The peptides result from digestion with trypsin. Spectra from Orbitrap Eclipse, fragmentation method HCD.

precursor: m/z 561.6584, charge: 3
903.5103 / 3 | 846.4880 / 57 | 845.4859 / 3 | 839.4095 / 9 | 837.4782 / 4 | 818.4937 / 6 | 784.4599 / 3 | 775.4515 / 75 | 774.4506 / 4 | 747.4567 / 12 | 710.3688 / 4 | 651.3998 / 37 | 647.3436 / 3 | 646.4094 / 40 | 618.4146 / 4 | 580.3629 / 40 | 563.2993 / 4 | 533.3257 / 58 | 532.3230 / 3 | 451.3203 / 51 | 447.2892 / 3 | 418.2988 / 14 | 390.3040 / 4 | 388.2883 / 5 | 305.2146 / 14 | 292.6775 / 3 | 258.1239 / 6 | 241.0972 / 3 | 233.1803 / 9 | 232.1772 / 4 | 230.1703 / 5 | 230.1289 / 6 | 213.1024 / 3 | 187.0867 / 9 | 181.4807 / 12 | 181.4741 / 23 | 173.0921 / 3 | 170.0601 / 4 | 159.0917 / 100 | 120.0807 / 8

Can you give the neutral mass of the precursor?
With 1.00728 as the proton mass, (m/z − 1.00728) × 3 = 1681.953 Da.

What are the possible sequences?
[+304.2071]-LDLEAWAEK[+304.2071]
Assignment confidence: near certain

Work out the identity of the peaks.
159.0917 (imm(W)), 230.1289 (AW-CO internal), 258.1239 (AW internal), 305.2146 (tag ion), 390.3040 (a1+), 418.2988 (b1+), 451.3203 (y1+), 533.3257 (b2+), 580.3629 (y2+), 618.4146 (a3+), 646.4094 (b3+), 651.3998 (y3+), 747.4567 (a4+), 775.4515 (b4+), 818.4937 (a5+), 837.4782 (y4+), 846.4880 (b5+)

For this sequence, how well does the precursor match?
Error -0.1 ppm vs. calculated m/z 561.6585.

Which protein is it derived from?
Voltage-dependent calcium channel subunit alpha-2/delta-2 (CACNA2D2, Q9NY47, Homo sapiens), residues 846 to 854; the same sequence is also encoded elsewhere (other genes: 1).

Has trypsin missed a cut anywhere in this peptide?
None present.